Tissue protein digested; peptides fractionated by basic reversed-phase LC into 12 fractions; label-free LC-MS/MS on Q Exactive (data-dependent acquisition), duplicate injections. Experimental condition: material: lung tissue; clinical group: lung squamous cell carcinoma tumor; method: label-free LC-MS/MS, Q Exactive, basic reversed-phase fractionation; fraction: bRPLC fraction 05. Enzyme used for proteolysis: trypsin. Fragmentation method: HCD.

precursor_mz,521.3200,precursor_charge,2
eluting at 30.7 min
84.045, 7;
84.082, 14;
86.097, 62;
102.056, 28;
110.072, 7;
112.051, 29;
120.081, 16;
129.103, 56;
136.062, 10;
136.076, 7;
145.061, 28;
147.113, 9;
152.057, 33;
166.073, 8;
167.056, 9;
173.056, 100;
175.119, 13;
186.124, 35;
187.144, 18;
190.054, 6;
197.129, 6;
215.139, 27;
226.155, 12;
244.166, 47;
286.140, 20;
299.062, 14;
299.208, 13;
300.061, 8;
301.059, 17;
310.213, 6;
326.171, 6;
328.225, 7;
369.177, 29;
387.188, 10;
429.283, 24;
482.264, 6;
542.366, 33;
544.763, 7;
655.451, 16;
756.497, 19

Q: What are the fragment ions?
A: y1 at 147.113 | y2 at 244.166 | y4 at 429.283 | y5 at 542.366 | y6 at 655.451 | y7 at 756.497 | b1 at 173.056 | b2 at 286.140 | b3 at 387.188 | y1-H2O at 129.103 | y2-H2O at 226.155 | b3-H2O at 369.177 | b4-H2O at 482.264 | a1 at 145.061 | int GK at 186.124 | int LT-CO at 187.144 | int LT-H2O at 197.129 | int LT at 215.139 | int LGK at 299.208 | int LTL-H2O at 310.213 | int LTL at 328.225 | imm(E-H2O) at 84.045 | imm(K-NH3) at 84.082 | imm(L/I) at 86.097 | imm(E) at 102.056

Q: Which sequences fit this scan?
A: {"(+43.01)-ELTLLGKPK": "firm"}

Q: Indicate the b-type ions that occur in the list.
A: b1, b2 and b3.

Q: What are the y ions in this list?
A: y1, y2, y4, y5, y6 and y7.

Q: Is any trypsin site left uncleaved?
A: It has none.